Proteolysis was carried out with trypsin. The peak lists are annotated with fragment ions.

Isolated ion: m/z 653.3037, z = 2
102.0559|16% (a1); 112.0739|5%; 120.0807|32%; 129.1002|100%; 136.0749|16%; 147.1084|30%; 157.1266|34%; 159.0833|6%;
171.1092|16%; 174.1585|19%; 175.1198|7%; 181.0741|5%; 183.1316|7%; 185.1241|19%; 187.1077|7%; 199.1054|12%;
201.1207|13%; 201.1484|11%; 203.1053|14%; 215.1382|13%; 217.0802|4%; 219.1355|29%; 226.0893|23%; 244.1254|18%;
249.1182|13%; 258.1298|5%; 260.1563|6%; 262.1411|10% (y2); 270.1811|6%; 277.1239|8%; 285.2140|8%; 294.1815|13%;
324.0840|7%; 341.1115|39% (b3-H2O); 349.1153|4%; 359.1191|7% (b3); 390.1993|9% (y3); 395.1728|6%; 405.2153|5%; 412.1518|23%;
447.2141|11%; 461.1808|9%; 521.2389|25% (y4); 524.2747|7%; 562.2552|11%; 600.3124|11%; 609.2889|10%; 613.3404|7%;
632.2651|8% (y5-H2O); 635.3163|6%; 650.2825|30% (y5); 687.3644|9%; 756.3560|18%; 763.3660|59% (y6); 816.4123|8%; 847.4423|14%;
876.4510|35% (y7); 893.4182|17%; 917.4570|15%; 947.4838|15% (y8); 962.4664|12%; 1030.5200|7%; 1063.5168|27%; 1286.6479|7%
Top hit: ENDALLEMQDK
Confidence: almost certain, 99%
Elemental formula: C53H88N14O22S | Error: +0.8 ppm | Intensity explained: 25% | Bonds covered: 7 of 10 | Precursor neutral mass: 1304.593 Da | Stretches of unproven order: E1-D3, D10-K11